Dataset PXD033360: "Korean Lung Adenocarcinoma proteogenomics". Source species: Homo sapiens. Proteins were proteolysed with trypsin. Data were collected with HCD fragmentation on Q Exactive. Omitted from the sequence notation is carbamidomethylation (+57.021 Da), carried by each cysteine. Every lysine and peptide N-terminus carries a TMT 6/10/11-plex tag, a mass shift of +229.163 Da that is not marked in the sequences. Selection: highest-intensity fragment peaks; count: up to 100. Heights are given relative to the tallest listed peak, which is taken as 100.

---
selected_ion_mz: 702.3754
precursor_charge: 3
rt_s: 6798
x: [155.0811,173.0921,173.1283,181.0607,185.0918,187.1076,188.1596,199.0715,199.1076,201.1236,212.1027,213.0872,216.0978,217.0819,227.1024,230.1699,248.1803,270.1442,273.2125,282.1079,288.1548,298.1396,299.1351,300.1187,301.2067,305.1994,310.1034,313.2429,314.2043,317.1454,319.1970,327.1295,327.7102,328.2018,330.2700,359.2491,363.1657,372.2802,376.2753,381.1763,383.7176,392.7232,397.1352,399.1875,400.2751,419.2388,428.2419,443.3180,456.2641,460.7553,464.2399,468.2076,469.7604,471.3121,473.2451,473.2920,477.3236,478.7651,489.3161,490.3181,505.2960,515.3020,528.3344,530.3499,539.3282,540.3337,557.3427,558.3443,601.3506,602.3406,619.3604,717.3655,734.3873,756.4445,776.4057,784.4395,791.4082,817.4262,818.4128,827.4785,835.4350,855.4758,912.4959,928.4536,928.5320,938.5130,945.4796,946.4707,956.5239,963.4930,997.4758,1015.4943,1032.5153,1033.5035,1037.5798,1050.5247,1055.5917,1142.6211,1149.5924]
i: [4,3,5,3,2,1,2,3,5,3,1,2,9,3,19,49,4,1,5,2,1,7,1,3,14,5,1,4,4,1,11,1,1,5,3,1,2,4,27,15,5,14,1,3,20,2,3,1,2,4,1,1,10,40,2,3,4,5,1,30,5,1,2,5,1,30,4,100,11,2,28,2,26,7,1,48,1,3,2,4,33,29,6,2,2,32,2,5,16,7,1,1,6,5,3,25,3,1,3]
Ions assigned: 155.08 -> int. AT-H2O, 173.09 -> int. AT, 173.13 -> int. TV-CO, 185.09 -> int. SP, 187.11 -> int. VS, 199.07 -> int. TD-H2O, 199.11 -> int. PE-CO, 201.12 -> int. TV, 216.10 -> int. SQ, 217.08 -> int. TD, 227.10 -> int. PE, 230.17 -> whole tag, 270.14 -> int. TVS-H2O, 273.21 -> a1, 288.15 -> int. TVS, 298.14 -> int. PEA, 299.14 -> int. SQT-H2O, 301.21 -> b1, 317.15 -> int. SQT, 359.25 -> y1-NH3, 372.28 -> a2, 376.28 -> y1, 399.19 -> int. PEAT, 400.28 -> b2, 443.32 -> a3, 471.31 -> b3, 473.25 -> y6-H2O++, 473.29 -> y2-NH3, 490.32 -> y2, 530.35 -> a4, 540.33 -> b4-H2O, 558.34 -> b4, 601.35 -> y3-H2O, 619.36 -> y3, 717.37 -> y4-NH3, 734.39 -> y4, 756.44 -> a6, 784.44 -> b6, 817.43 -> y5-H2O, 818.41 -> y5-NH3, 827.48 -> a7, 835.44 -> y5, 855.48 -> b7, 928.53 -> a8, 938.51 -> b8-H2O, 945.48 -> y6-H2O, 946.47 -> y6-NH3, 956.52 -> b8, 963.49 -> y6, 1032.52 -> y7-H2O, 1033.50 -> y7-NH3, 1037.58 -> b9-H2O, 1050.52 -> y7, 1055.59 -> b9, 1142.62 -> b10, 1149.59 -> y8
Proposed peptide: AVASPEATVSQTDENK
How sure: very high
Not ruled out: n/a
Chemical formula: C83[13C]8H151N21[15N]2O33
Calculated monoisotopic mass: 2104.1054 Da
Precursor neutral mass: 2104.104 Da
Order not fixed by the main ion series: P5-E6